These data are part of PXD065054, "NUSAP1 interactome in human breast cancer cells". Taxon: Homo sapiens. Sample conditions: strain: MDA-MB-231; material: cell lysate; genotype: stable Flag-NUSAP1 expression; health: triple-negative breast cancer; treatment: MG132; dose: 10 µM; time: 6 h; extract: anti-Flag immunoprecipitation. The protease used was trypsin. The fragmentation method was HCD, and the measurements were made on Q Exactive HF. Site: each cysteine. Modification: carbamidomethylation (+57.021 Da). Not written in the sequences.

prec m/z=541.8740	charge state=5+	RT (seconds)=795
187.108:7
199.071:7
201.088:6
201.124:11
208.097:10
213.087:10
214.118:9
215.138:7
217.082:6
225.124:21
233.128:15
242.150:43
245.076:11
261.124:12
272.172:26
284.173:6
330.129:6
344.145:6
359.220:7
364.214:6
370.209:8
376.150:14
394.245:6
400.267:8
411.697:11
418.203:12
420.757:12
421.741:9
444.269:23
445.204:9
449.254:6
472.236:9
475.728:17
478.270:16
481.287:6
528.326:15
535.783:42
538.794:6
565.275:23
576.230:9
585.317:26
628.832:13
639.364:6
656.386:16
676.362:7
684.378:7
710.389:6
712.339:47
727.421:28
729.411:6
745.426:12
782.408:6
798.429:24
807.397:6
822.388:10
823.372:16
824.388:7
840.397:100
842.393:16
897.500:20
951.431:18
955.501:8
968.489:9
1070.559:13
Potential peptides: {"KKPDYLPYAEDESVDDLAQQKPR": "near certain"}
Modifications: none; Chemical formula: C119H185N31O41; Calculated mass: 2704.3344 Da; Precursor mass error: -0.3 ppm; Intensity explained: 33%; Bonds covered: 13 of 22; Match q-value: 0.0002; Protein: U4/U6.U5 tri-snRNP-associated protein 1 (SART1, O43290); Location: 309-331; Protein's organism: Homo sapiens; Neutral mass: 2704.334 Da
Peak identities: 272.17 [y2], 330.13 [VDD internal], 344.15 [DDL internal], 364.21 [y6^2+], 376.15 [PDY internal], 400.27 [y3], 420.76 [y7^2+], 421.74 [b7^2+], 478.27 [y8^2+], 528.33 [y4], 535.78 [y9^2+], 538.79 [b9^2+], 576.23 [PYAED internal], 585.32 [y10^2+], 628.83 [y11^2+], 656.39 [y5], 710.39 [y6-NH3], 727.42 [y6], 745.43 [b6], 842.39 [y15-NH3^2+], 1070.56 [y9]